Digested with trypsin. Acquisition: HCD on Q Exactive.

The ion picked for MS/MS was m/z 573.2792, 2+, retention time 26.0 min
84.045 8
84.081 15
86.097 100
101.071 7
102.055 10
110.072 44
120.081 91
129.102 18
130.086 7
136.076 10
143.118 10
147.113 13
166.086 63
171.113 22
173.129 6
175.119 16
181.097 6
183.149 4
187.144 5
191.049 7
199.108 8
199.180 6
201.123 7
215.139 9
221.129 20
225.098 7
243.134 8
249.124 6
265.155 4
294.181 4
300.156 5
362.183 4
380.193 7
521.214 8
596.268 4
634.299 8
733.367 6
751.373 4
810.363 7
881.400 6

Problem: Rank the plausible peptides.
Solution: ELHSEVDAVF, confident, 99%

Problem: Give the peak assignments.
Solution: 84.045: imm E-H2O, 86.097: imm L/I, 102.055: a1, 110.072: imm H, 120.081: imm F, 143.118: AV-CO internal, 166.086: y1, 171.113: AV internal, 215.139: a2, 225.098: HS internal, 243.134: b2, 265.155: y2, 362.183: b3-H2O, 380.193: b3, 596.268: b5, 810.363: b7, 881.400: b8

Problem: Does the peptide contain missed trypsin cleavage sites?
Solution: Zero.

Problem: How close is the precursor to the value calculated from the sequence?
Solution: Theoretical m/z = 573.2773, thus error = +3.3 ppm.